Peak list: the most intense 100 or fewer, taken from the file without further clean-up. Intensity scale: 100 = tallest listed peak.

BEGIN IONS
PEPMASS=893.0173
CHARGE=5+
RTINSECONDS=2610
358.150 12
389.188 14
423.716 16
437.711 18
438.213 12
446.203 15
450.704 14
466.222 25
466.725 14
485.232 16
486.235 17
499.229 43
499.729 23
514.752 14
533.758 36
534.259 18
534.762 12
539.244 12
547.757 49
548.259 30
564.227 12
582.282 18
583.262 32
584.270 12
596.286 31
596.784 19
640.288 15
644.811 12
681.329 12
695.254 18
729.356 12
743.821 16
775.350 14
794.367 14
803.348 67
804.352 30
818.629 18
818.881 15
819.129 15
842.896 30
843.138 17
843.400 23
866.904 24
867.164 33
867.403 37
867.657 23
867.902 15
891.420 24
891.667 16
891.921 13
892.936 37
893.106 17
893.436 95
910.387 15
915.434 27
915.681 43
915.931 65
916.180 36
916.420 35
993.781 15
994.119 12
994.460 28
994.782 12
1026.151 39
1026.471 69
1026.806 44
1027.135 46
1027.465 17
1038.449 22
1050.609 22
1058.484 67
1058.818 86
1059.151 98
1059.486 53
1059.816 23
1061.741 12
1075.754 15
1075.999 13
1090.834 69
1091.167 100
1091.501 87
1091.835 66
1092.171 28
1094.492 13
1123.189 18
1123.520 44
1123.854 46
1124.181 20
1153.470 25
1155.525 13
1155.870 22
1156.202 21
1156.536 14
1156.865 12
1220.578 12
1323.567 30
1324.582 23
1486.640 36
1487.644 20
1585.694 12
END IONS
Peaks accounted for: 564.227 [y4] | 695.254 [y5 +M] | 910.387 [y7 +SK] | 1038.449 [y8 +Q] | 1153.470 [y9 +D] | 1323.567 [y11 +GL] | 1486.640 [y12 +Y] | 743.821 [y12++] | 1585.694 [y13 +V] | 915.434 [y15++ +LM] | 993.781 [y26+++] | 1026.151 [y27+++ +P] | 1058.484 [y28+++ +P] | 1090.834 [y29+++ +P] | 1123.189 [y30+++ +P] | 1155.525 [y31+++ +P] | 446.203 [b4] | 803.348 [b7 +YGH] | 450.704 [b8++ +P] | 499.229 [b9++ +P] | 1094.492 [b10 +P] | 547.757 [b10++] | 596.286 [b11++ +P] | 644.811 [b12++ +P] | 539.244 [b10-NH3++] | 775.350 [a7] | 358.150 [YGH internal] | 583.262 [PQYGH internal] | 584.270 [PPPEY internal] | 499.729 [b9++ isotope] | 548.259 [b10++ isotope] | 596.784 [b11++ isotope] | 804.352 [b7 isotope] | 994.119 [y26+++ isotope] | 994.460 [y26+++ 2nd isotope] | 1058.818 [y28+++ isotope] | 1059.151 [y28+++ 2nd isotope] | 1059.486 [y28+++ 3rd isotope] | 1091.167 [y29+++ isotope] | 1091.501 [y29+++ 2nd isotope] | 1091.835 [y29+++ 3rd isotope] | 1123.520 [y30+++ isotope] | 1123.854 [y30+++ 2nd isotope] | 1124.181 [y30+++ 3rd isotope] | 1487.644 [y12 isotope]
What it could be: {"YGPQYGHPPPPPPPPEYGPHADSPVLMVYGLDQSKMNC(cam)DR": "very strong"}
PTMs: carbamidomethylation on C38
Calculated mass: 4460.0453 Da
Precursor mass error: +1.1 ppm
Explained intensity: 54%
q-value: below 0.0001
Taxon: Homo sapiens
Measured neutral mass: 4460.050 Da

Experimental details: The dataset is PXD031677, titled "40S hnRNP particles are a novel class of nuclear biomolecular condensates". Sampled organism(s): Homo sapiens. Enzyme: trypsin.